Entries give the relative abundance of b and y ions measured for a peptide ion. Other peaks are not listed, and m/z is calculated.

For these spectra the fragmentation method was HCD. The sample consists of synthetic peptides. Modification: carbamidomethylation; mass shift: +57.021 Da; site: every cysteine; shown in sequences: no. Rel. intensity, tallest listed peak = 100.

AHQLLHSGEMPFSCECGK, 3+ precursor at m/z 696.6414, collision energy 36
(147.113,11) [y1]
(204.134,17) [y2]
(209.103,100) [b2]
(337.162,27) [b3]
(350.698,10) [b6++]
(364.165,41) [y3]
(422.725,9) [b8++]
(450.246,22) [b4]
(487.246,42) [b9++]
(492.699,14) [y8++]
(493.208,23) [y4]
(563.330,23) [b5]
(653.238,18) [y5]
(700.389,10) [b6]
(740.270,52) [y6]
(887.339,28) [y7]
(973.485,21) [b9]
(984.391,66) [y8]
(1104.526,11) [b10]
(1115.432,12) [y9]
(1388.528,10) [y12]

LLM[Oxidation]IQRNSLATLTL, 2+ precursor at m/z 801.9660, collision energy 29
(132.102,7) [y1]
(227.175,20) [b2]
(233.150,100) [y2]
(346.234,11) [y3]
(374.211,34) [b3]
(443.252,3) [b7++]
(447.281,7) [y4]
(486.768,41) [b8++]
(518.318,5) [y5]
(543.310,33) [b9++]
(558.822,3) [y10++]
(578.829,43) [b10++]
(615.353,13) [b5]
(629.353,57) [b11++]
(685.895,7) [b12++]
(736.419,26) [b13++]
(771.455,11) [b6]
(885.497,11) [b7]
(972.530,21) [b8]
(988.579,8) [y9]
(1085.614,38) [b9]
(1116.637,8) [y10]
(1156.651,64) [b10]
(1229.721,15) [y11]
(1257.698,46) [b11]
(1370.782,34) [b12]
(1376.757,5) [y12]

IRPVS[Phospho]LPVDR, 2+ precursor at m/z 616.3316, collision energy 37
(175.119,100) [y1]
(270.192,67) [b2]
(290.146,5) [y2]
(466.314,8) [b4]
(481.739,4) [y8++]
(486.267,36) [y4]
(599.351,20) [y5]
(962.471,3) [y8]

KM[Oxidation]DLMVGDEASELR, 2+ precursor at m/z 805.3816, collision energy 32
(175.119,22) [y1]
(276.138,12) [b2]
(288.203,32) [y2]
(391.165,12) [b3]
(417.246,3) [y3]
(488.241,1) [y9++]
(504.249,9) [b4]
(575.315,17) [y5]
(635.289,10) [b5]
(704.357,38) [y6]
(734.358,9) [b6]
(819.384,12) [y7]
(876.406,100) [y8]
(906.406,3) [b8]
(975.474,79) [y9]
(1106.515,64) [y10]
(1219.599,29) [y11]
(1334.626,46) [y12]
(1481.661,10) [y13]

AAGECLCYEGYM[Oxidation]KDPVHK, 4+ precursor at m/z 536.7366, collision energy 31
(143.081,24) [b2]
(147.113,17) [y1]
(200.103,7) [b3]
(240.650,4) [y4++]
(284.172,48) [y2]
(329.146,16) [b4]
(362.211,2) [y6++]
(435.729,4) [y7++]
(480.293,93) [y4]
(489.176,50) [b5]
(514.895,9) [y12+++]
(517.260,4) [y8++]
(545.771,42) [y9++]
(595.320,17) [y5]
(602.260,34) [b6]
(605.934,3) [y14+++]
(610.292,46) [y10++]
(691.824,100) [y11++]
(723.415,12) [y6]
(762.291,8) [b7]
(771.839,97) [y12++]
(828.381,26) [y13++]
(870.450,9) [y7]
(908.397,24) [y14++]
(1090.535,10) [y9]
(1219.578,2) [y10]

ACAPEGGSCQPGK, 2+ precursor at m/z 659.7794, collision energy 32
(147.113,4) [y1]
(204.134,3) [y2]
(232.075,40) [b2]
(301.187,31) [y3]
(303.112,26) [b3]
(429.246,1) [y4]
(508.727,86) [y10++]
(544.245,28) [y11++]
(589.276,3) [y5]
(676.308,4) [y6]
(733.330,7) [y7]
(790.351,33) [y8]
(919.394,15) [y9]
(1016.447,100) [y10]
(1018.372,1) [b10]
(1087.484,25) [y11]

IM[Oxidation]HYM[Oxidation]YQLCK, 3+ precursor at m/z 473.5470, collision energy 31
(147.113,52) [y1]
(281.128,5) [b4++]
(307.143,100) [y2]
(354.646,23) [b5++]
(398.186,37) [b3]
(420.228,94) [y3]
(500.207,12) [b7++]
(548.286,35) [y4]
(561.249,36) [b4]
(579.757,27) [y8++]
(653.275,65) [y9++]
(708.284,34) [b5]
(711.349,59) [y5]
(858.385,7) [y6]
(871.348,4) [b6]
(999.406,17) [b7]
(1021.448,23) [y7]

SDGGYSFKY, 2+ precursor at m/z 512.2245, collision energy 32
(182.081,44) [y1]
(203.066,100) [b2]
(260.088,15) [b3]
(310.176,88) [y2]
(317.109,13) [b4]
(354.174,4) [y5++]
(457.245,29) [y3]
(480.173,5) [b5]
(544.277,48) [y4]
(567.205,3) [b6]
(707.340,20) [y5]
(714.273,1) [b7]
(764.361,18) [y6]
(821.383,84) [y7]
(936.410,19) [y8]